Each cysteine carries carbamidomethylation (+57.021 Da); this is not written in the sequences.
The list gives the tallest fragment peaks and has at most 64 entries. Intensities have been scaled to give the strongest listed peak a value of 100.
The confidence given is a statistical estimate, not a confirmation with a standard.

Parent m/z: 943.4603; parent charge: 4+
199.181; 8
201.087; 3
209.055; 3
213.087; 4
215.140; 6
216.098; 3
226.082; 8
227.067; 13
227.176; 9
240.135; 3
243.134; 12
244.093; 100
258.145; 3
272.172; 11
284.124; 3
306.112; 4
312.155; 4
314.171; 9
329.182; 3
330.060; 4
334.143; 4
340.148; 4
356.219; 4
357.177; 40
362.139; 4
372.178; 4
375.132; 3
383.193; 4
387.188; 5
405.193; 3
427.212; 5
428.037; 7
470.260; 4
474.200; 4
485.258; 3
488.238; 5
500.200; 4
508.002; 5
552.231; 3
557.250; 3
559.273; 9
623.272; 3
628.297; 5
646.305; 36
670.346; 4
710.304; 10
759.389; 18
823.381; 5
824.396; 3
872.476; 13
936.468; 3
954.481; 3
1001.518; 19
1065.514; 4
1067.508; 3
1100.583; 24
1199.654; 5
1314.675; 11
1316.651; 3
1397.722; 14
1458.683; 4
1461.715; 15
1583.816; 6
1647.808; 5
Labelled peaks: 1067.508 y9 | 227.176 b2 +LI | 258.145 y2-H2O | 199.181 a2
Leading candidate: LIIEELLEDGSDPDALYTIEHHLSADDFETLEK [0.60] / anything else [0.40]
Precursor neutral mass: 3769.812 Da

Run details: The enzyme used for digestion was trypsin.